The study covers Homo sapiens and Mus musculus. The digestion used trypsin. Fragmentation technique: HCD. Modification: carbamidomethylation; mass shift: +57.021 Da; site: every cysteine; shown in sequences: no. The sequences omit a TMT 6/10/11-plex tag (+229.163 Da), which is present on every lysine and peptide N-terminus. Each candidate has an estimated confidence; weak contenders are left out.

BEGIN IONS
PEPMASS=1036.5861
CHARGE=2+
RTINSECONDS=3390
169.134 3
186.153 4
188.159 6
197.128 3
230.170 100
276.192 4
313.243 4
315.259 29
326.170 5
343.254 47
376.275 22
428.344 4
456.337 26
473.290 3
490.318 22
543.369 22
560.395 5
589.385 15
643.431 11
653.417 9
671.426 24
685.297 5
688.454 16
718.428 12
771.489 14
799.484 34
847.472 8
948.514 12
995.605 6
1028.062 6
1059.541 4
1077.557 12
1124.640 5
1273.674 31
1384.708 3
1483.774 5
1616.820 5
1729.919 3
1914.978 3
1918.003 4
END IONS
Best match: ILSQQPVETEEVNK, probability 0.99
Elemental formula: C85[13C]8H156N20[15N]2O30
Calculated mass: 2071.1567 Da
Precursor error: +0.5 ppm
Share of listed intensity explained: 92%
Bond coverage: 12 of 13
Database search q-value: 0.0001
Precursor neutral mass: 2071.158 Da
Peak identities: 169.134 int(PV-CO) | 197.128 int(PV) | 230.170 intact tag | 315.259 a1+ | 326.170 int(PVE) | 343.254 b1+ | 376.275 y1+ | 428.344 a2+ | 456.337 b2+ | 473.290 y2-NH3+ | 490.318 y2+ | 543.369 b3+ | 589.385 y3+ | 643.431 a4+ | 653.417 b4-H2O+ | 671.426 b4+ | 685.297 int(PVETEE) | 718.428 y4+ | 771.489 a5+ | 799.484 b5+ | 847.472 y5+ | 948.514 y6+ | 995.605 b7+ | 1028.062 precursor-NH3++ | 1059.541 y7-H2O+ | 1077.557 y7+ | 1124.640 b8+ | 1273.674 y9+ | 1384.708 y10-NH3+ | 1483.774 b11+ | 1616.820 y12+ | 1729.919 y13+